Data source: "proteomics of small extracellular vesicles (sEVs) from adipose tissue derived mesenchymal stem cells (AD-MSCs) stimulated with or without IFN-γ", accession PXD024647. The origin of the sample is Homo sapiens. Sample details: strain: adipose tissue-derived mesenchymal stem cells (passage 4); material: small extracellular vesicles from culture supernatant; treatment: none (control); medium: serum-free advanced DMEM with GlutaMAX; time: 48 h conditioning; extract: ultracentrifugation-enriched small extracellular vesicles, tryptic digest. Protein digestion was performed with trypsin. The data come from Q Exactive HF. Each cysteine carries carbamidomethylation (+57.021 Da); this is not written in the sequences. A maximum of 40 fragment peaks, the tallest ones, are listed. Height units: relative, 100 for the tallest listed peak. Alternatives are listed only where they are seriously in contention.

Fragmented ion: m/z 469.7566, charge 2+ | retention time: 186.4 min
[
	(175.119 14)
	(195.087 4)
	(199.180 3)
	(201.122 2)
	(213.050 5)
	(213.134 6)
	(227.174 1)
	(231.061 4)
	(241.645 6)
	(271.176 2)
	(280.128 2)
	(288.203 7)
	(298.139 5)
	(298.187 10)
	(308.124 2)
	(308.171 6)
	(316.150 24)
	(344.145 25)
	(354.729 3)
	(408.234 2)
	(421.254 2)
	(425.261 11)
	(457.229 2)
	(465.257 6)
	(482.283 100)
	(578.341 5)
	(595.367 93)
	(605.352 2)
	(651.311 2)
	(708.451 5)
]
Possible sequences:
1. (fo)-SDILGHLR - good
Molecular formula: C40H67N13O13
Intensity explained: 95%
Bond coverage: 6 of 7
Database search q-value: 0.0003
Order not fixed by the main ion series: S1-D2
Peak labels: 175.119 (y1) | 195.087 (internal GH) | 199.180 (internal IL-CO) | 213.050 (b2-H2O) | 227.174 (internal IL) | 231.061 (b2) | 241.645 (y4++) | 271.176 (y2-NH3) | 288.203 (y2) | 298.187 (y5++) | 308.171 (internal LGH) | 316.150 (a3) | 344.145 (b3) | 354.729 (y6++) | 408.234 (y3-NH3) | 421.254 (internal ILGH) | 425.261 (y3) | 457.229 (b4) | 465.257 (y4-NH3) | 482.283 (y4) | 578.341 (y5-NH3) | 595.367 (y5) | 651.311 (b6) | 708.451 (y6)